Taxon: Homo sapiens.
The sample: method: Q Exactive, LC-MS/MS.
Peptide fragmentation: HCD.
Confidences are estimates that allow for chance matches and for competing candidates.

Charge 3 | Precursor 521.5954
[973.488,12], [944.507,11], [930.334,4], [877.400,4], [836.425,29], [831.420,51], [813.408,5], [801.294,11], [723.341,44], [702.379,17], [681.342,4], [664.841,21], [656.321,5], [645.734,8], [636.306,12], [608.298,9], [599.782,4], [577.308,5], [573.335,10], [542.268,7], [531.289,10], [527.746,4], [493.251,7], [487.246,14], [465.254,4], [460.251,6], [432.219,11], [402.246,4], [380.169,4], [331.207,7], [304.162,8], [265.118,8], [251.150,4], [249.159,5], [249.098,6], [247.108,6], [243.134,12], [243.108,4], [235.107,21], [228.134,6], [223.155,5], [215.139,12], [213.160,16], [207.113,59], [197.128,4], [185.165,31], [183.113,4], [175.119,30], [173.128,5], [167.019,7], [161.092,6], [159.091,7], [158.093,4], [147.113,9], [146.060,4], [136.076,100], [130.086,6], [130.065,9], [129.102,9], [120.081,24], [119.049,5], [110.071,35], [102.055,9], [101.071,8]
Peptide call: AYLNQHLSGFGAER
Estimated probability: 99%
Mods: none
Theoretical neutral mass: 1561.7637 Da
Bonds covered: 9 of 13
Protein: Acyl-CoA dehydrogenase family member 11 (ACAD11, Q709F0)
Position in protein: 27-40
Taxon: Homo sapiens
Precursor neutral mass: 1561.764 Da
Interpreted peaks: y1 at 175.12, y2 at 304.16, y4 at 432.22, y6 at 636.31, y7 at 723.34, y8 at 836.43, y9 at 973.49, y9++ at 487.25, y11++ at 608.30, y12++ at 664.84, b2 at 235.11, y1-NH3 at 158.09, y10-H2O++ at 542.27, y11-NH3++ at 599.78, y12-NH3++ at 656.32, a2 at 207.11, HL-CO internal at 223.16, LN internal at 228.13, NQ internal at 243.11, HL internal at 251.15, NQH internal at 380.17, LNQH internal at 493.25, imm(Q) at 101.07, imm(E) at 102.06, imm(H) at 110.07, imm(F) at 120.08, imm(Y) at 136.08